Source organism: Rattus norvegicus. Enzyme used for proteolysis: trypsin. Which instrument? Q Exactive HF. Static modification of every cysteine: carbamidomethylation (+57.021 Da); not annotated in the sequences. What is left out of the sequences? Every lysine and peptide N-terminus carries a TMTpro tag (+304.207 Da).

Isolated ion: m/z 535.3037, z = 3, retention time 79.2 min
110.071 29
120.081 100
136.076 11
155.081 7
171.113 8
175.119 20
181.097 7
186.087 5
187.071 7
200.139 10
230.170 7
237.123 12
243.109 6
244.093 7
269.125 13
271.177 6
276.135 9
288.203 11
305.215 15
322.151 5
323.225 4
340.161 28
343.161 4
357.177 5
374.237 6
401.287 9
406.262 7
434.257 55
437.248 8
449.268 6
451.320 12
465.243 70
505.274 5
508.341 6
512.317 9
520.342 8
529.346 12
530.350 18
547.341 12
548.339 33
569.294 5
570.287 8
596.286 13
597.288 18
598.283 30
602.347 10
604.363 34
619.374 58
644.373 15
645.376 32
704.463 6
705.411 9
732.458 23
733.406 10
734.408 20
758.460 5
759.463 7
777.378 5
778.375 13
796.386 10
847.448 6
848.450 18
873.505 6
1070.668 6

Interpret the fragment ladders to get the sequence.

For the precursor at m/z 535.3037 in charge state 3+, the neutral mass is 1602.889 Da.

Take water plus a proton (19.018) as the start and read the y series from the C-terminus:
y1 175.119: +156.101 = R
y2 288.203: +113.084 = L/I
y3 401.287: +113.084 = L/I
y4 529.346: +128.059 = Q
y5 644.373: +115.027 = D
Final y -> MH+: 959.52 = an unresolved gap

The b series goes from the N-terminus, and its starting value is a proton (1.007):
b1 434.257: +433.250 = E with the terminal +304.21
b2 547.341: +113.084 = L/I
b3 604.363: +57.022 = G
b4 733.406: +129.043 = E
b5 847.448: +114.042 = N

Joining the ladders at b 847.448 and y 644.373: 113.08 = L/I

The peptide in the match is ELGENLDQILR, at 1602.890 Da by calculation. Telling L from I takes more than these masses.

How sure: 99%
Labelled peaks: y1 at 175.119; y2-NH3 at 271.177; y2 at 288.203; whole tag at 305.215; int NLD at 343.161; int ENL at 357.177; y3 at 401.287; a1 at 406.262; b1 at 434.257; y4-NH3 at 512.317; y4 at 529.346; b2 at 547.341; b3 at 604.363; y5 at 644.373; a4 at 705.411; b4 at 733.406; b5 at 847.448